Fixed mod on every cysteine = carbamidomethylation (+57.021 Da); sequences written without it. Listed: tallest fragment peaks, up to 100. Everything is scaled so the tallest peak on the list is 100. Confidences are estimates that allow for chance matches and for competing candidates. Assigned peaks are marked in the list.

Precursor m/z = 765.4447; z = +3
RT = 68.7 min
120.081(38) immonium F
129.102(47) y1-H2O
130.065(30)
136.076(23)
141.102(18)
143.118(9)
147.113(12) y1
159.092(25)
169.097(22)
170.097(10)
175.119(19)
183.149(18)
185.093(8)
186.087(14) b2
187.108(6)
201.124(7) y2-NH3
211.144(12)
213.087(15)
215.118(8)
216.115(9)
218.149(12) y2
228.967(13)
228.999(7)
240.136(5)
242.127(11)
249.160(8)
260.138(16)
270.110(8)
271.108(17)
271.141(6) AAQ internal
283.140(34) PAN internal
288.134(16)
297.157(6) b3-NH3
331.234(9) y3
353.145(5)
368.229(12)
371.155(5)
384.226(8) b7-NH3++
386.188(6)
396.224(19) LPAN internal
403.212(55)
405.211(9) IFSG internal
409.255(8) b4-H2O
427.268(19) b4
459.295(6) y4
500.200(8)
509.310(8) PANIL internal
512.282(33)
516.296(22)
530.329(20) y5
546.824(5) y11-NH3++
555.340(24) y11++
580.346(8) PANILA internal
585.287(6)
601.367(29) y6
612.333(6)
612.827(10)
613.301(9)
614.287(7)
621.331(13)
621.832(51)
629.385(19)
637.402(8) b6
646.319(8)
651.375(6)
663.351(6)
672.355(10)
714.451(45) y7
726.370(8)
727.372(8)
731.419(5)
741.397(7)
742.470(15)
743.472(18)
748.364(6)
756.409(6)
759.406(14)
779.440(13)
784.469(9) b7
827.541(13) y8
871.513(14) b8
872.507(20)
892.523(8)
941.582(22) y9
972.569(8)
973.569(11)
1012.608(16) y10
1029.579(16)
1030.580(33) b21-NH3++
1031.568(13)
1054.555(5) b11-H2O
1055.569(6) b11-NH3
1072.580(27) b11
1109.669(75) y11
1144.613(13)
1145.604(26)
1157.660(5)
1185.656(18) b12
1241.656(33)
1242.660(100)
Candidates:
1) GQKLPIFSGSGLPANILAAQIAK (0.99)
Modifications: none | Elemental formula: C105H176N28O29 | Theoretical neutral mass: 2293.3158 Da | Error: -1.5 ppm | Cleavages seen: 17 of 22 | Order not shown by the fragments: G1-Q2, K3-L4, P5-I6, G9-G11

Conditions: Sample details: organism: Metallosphaera javensis; material: whole cells; treatment: none (host monoculture). Protease: trypsin. Fragmentation: HCD; instrument: Orbitrap Exploris 480.